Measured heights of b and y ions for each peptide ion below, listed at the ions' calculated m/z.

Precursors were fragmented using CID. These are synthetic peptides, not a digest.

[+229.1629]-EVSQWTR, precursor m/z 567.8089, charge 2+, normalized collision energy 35
175.119,17 y1;
276.167,5 y2;
359.213,48 b1;
458.281,30 b2;
462.246,9 y3;
545.313,67 b3;
590.305,5 y4;
673.372,100 b4;
677.337,36 y5;
776.405,64 y6;
859.451,57 b5;
960.499,44 b6

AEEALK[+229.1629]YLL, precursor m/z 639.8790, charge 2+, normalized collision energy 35
245.186,2 y2;
330.130,1 b3;
408.249,3 y3;
436.258,2 b6^2+;
514.251,2 b5;
517.790,32 b7^2+;
539.839,2 y7^2+;
574.332,100 b8^2+;
604.360,3 y8^2+;
765.507,5 y4;
871.509,10 b6;
878.591,2 y5;
949.628,1 y6;
1034.572,6 b7

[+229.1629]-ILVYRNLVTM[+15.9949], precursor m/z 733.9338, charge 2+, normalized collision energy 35
267.101,11 y2;
343.254,65 b1;
437.789,10 b5^2+;
456.338,56 b2;
479.253,3 y4;
494.811,16 b6^2+;
506.268,10 y8^2+;
551.353,27 b7^2+;
555.407,32 b3;
562.810,6 y9^2+;
593.296,6 y5;
600.887,89 b8^2+;
651.411,100 b9^2+;
718.470,19 b4;
749.397,3 y6;
874.571,5 b5;
912.461,66 y7;
988.614,5 b6;
1011.529,26 y8;
1101.698,8 b7;
1124.613,55 y9;
1200.767,37 b8;
1301.814,8 b9

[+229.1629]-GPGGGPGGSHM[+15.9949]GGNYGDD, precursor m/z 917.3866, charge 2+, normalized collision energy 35
287.192,2 b1;
441.266,4 b3;
469.157,3 y4;
495.751,8 b10^2+;
498.287,6 b4;
555.309,12 b5;
569.269,7 b11^2+;
583.199,1 y5;
597.780,4 b12^2+;
626.291,5 b13^2+;
640.221,2 y6;
652.362,4 b6;
683.312,33 b14^2+;
697.242,7 y7;
709.383,8 b7;
764.844,39 b15^2+;
766.405,13 b8;
774.294,2 y17^2+;
793.354,19 b16^2+;
844.278,13 y8;
850.868,100 b17^2+;
853.437,26 b9;
981.337,8 y9;
990.495,38 b10;
1068.369,3 y10;
1125.390,3 y11;
1137.531,16 b11;
1182.412,1 y12;
1194.552,4 b12;
1251.574,3 b13;
1279.464,5 y13;
1336.486,3 y14;
1393.507,2 y15;
1547.582,2 y17

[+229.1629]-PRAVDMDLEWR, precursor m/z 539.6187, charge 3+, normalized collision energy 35
175.119,4 y1;
242.166,3 b2^2+;
277.684,2 b3^2+;
327.223,4 b1;
361.198,60 y2;
384.732,67 b5^2+;
450.252,2 b6^2+;
482.713,5 y7^2+;
483.324,2 b2;
490.241,6 y3;
507.766,52 b7^2+;
554.361,6 b3;
564.308,19 b8^2+;
603.325,20 y4;
628.829,100 b9^2+;
653.430,2 b4;
718.352,6 y5;
721.869,5 b10^2+;
768.457,2 b5;
849.392,18 y6;
964.419,2 y7;
1014.524,2 b7;
1127.608,1 b8;
1256.651,2 b9

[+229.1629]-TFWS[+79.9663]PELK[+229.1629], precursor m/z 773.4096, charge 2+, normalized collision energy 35
331.218,3 b1;
376.276,29 y1;
478.286,5 b2;
489.360,19 y2;
534.770,1 y6^2+;
608.304,3 y7^2+;
618.402,3 y3;
664.366,8 b3;
715.455,100 y4;
831.364,2 b4;
882.453,2 y5;
928.417,2 b5;
1057.459,5 b6;
1068.533,3 y6;
1170.543,6 b7;
1215.601,2 y7

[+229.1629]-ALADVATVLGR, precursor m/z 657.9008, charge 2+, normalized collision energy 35
232.140,2 y2;
273.174,8 y5^2+;
301.207,21 b1;
345.224,2 y3;
414.291,20 b2;
415.740,2 y8^2+;
444.293,3 y4;
485.328,13 b3;
545.341,5 y5;
600.355,100 b4;
616.378,10 y6;
699.424,13 b5;
715.446,95 y7;
770.461,12 b6;
830.473,15 y8;
871.509,12 b7;
901.510,26 y9;
970.577,7 b8;
1014.594,26 y10;
1083.661,6 b9;
1140.683,6 b10

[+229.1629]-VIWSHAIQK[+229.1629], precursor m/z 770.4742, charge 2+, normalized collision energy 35
329.239,61 b1;
376.276,54 y1;
413.261,5 y5^2+;
426.750,2 b5^2+;
442.323,66 b2;
456.777,4 y6^2+;
462.269,4 b6^2+;
504.334,57 y2;
518.811,2 b7^2+;
549.817,7 y7^2+;
582.840,6 b8^2+;
606.359,24 y8^2+;
617.418,59 y3;
628.402,52 b3;
688.456,69 y4;
715.434,54 b4;
825.514,67 y5;
852.493,35 b5;
912.546,79 y6;
923.530,53 b6;
1036.614,39 b7;
1098.626,100 y7;
1164.673,34 b8;
1211.710,64 y8

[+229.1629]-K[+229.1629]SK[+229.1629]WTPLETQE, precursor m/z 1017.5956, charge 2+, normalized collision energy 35
587.428,9 b1;
659.926,31 b5^2+;
674.460,2 b2;
708.453,2 b6^2+;
716.346,15 y6;
764.995,32 b7^2+;
817.394,4 y7;
829.516,100 b8^2+;
880.040,29 b9^2+;
944.069,63 b10^2+;
1003.473,2 y8;
1031.718,6 b3;
1217.797,15 b4;
1318.845,29 b5;
1360.731,2 y9;
1447.763,6 y10;
1528.982,2 b7;
1658.024,3 b8;
1759.072,2 b9

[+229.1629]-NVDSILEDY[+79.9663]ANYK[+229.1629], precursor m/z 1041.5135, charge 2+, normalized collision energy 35
344.213,15 b1;
376.276,45 y1;
443.282,14 b2;
539.339,20 y2;
541.742,6 y6^2+;
558.308,100 b3;
606.263,2 y7^2+;
645.341,32 b4;
653.382,13 y3;
662.805,2 y8^2+;
719.347,3 y9^2+;
724.419,11 y4;
758.425,38 b5;
762.863,6 y10^2+;
820.376,3 y11^2+;
869.911,6 y12^2+;
871.509,44 b6;
967.449,58 y5;
1000.551,73 b7;
1082.476,26 y6;
1115.578,38 b8;
1211.518,1 y7;
1324.602,36 y8;
1358.608,5 b9;
1429.645,6 b10;
1437.686,7 y9;
1524.719,61 y10;
1543.688,7 b11;
1639.745,11 y11;
1706.751,13 b12;
1738.814,4 y12

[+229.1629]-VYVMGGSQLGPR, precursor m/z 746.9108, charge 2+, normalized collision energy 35
272.172,1 y2;
329.193,39 y3;
442.277,4 y4;
492.302,38 b2;
501.263,2 y10^2+;
570.336,2 y5;
582.795,1 y11^2+;
591.370,39 b3;
657.368,4 y6;
714.389,69 y7;
722.411,26 b4;
771.411,35 y8;
779.432,9 b5;
836.454,5 b6;
902.451,55 y9;
923.486,5 b7;
1001.520,39 y10;
1051.544,12 b8;
1164.583,2 y11;
1164.628,100 b9;
1221.650,11 b10;
1318.703,5 b11